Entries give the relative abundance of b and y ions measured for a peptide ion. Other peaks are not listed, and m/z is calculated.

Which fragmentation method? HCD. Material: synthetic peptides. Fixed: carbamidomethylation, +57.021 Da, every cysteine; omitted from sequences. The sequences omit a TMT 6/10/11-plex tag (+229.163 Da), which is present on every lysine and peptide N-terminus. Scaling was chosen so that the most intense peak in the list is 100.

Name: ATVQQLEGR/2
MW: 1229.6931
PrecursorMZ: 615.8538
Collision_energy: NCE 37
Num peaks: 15
175.119 35 y1
232.140 100 y2
301.207 37 b1
361.183 9 y3
402.255 36 b2
474.267 10 y4
501.323 57 b3
602.326 10 y5
629.382 64 b4
730.384 17 y6
757.441 76 b5
829.453 17 y7
870.525 27 b6
930.500 41 y8
999.567 31 b7

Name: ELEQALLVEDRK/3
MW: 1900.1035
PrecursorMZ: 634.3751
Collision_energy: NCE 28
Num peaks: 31
266.692 100 y2++
324.206 47 y3++
359.213 28 b1
376.276 22 y1
388.727 4 y4++
438.261 5 y5++
472.297 16 b2
494.803 7 y6++
532.377 17 y2
551.345 7 y7++
586.864 8 y8++
601.339 30 b3
647.404 7 y3
650.893 21 y9++
715.414 19 y10++
729.398 28 b4
763.425 8 b11++
771.956 41 y11++
776.446 8 y4
800.435 73 b5
875.515 15 y5
913.519 52 b6
988.599 12 y6
1026.603 27 b7
1101.683 8 y7
1125.672 11 b8
1172.720 8 y8
1254.714 10 b9
1300.779 4 y9
1369.741 24 b10
1429.821 3 y10

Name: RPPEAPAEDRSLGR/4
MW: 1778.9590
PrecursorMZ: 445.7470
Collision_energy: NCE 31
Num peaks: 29
175.119 6 y1
193.639 3 b1++
232.140 6 y2
294.682 43 y5++
334.177 10 y9+++
345.224 5 y3
352.196 100 y6++
355.213 14 b4++
386.271 3 b1
390.732 14 b5++
416.717 2 y7++
432.257 17 y4
439.258 4 b6++
450.244 9 b10+++
452.236 4 y8++
465.572 6 y13+++
474.777 26 b7++
479.255 3 b11+++
500.762 42 y9++
516.949 4 b12+++
535.956 11 b13+++
536.281 32 y10++
539.298 75 b8++
596.812 30 b9++
600.802 4 y11++
649.328 5 y12++
697.855 6 y13++
709.419 1 b4
780.457 2 b5

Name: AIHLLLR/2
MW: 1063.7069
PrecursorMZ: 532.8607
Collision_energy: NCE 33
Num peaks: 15
175.119 100 y1
288.203 5 y2
301.207 24 b1
326.219 2 y5++
332.721 57 b4++
389.263 48 b5++
401.287 5 y3
414.291 26 b2
445.805 16 b6++
551.350 43 b3
651.430 17 y5
664.434 31 b4
764.514 14 y6
777.518 31 b5
890.602 18 b6

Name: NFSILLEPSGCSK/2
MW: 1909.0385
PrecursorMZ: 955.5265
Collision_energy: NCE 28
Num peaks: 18
344.213 9 b1
376.276 8 y1
463.308 6 y2
491.282 13 b2
578.314 17 b3
680.360 5 y4
691.398 25 b4
767.392 4 y5
804.482 35 b5
864.445 100 y6
917.566 36 b6
993.487 34 y7
1046.608 61 b7
1106.571 21 y8
1219.655 19 y9
1332.740 5 y10
1419.771 7 y11
1566.840 3 y12

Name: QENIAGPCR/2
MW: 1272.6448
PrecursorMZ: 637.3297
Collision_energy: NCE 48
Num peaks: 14
175.119 48 y1
335.150 4 y2
358.229 42 b1
432.202 12 y3
487.271 38 b2
489.224 20 y4
560.261 20 y5
601.314 100 b3
673.345 7 y6
714.398 28 b4
785.435 14 b5
787.388 15 y7
842.457 11 b6
916.431 7 y8

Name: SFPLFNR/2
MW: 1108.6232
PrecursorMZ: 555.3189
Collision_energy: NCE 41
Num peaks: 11
175.119 49 y1
289.162 7 y2
317.202 41 b1
323.687 1 y5++
436.230 4 y3
464.271 100 b2
549.314 4 y4
561.323 12 b3
646.367 34 y5
674.407 51 b4
821.476 8 b5

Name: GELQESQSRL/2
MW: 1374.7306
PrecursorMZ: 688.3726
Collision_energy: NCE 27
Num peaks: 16
287.192 12 b1
375.235 6 y3
416.234 53 b2
529.318 25 b3
545.280 6 y9++
590.326 84 y5
622.825 100 b9++
657.377 38 b4
719.368 12 y6
786.419 75 b5
847.427 12 y7
873.452 16 b6
960.511 22 y8
1001.510 9 b7
1088.542 6 b8
1089.553 9 y9

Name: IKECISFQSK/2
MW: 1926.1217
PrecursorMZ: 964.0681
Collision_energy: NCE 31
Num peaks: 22
343.254 58 b1
376.276 92 y1
463.308 95 y2
591.366 54 y3
595.354 12 b6++
668.889 7 b7++
700.512 67 b2
732.918 31 b8++
738.435 41 y4
776.434 22 b9++
792.945 100 y9++
825.467 94 y5
829.555 61 b3
938.551 30 y6
989.585 32 b4
1098.582 62 y7
1102.669 55 b5
1189.702 34 b6
1227.624 62 y8
1336.770 33 b7
1464.828 66 b8
1584.882 55 y9

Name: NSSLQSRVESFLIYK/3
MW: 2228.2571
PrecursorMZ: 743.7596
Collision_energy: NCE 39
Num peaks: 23
344.213 19 b1
376.276 100 y1
431.245 16 b2
501.780 20 b7++
518.277 27 b3
539.339 86 y2
615.836 13 b9++
631.361 53 b4
652.423 49 y3
659.352 13 b10++
732.886 34 b11++
735.930 5 y10++
759.420 44 b5
765.507 27 y4
789.428 59 b12++
845.970 19 b13++
846.452 33 b6
856.501 10 y12++
927.502 9 b14++
943.533 13 y14++
999.608 27 y6
1128.650 14 y7
1577.849 13 b12

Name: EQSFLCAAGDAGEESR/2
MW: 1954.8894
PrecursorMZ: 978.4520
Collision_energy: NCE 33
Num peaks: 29
175.119 16 y1
262.151 32 y2
359.213 33 b1
391.194 12 y3
487.271 23 b2
520.236 2 y4
574.303 21 b3
577.258 6 y5
648.295 100 y6
721.372 25 b4
763.322 3 y7
820.343 10 y8
834.456 25 b5
891.380 10 y9
962.417 10 y10
994.487 15 b6
1065.524 13 b7
1122.448 15 y11
1136.561 11 b8
1193.582 3 b9
1235.532 12 y12
1308.609 31 b10
1379.646 4 b11
1382.600 6 y13
1436.668 2 b12
1469.633 8 y14
1565.710 3 b13
1597.691 5 y15
1694.753 2 b14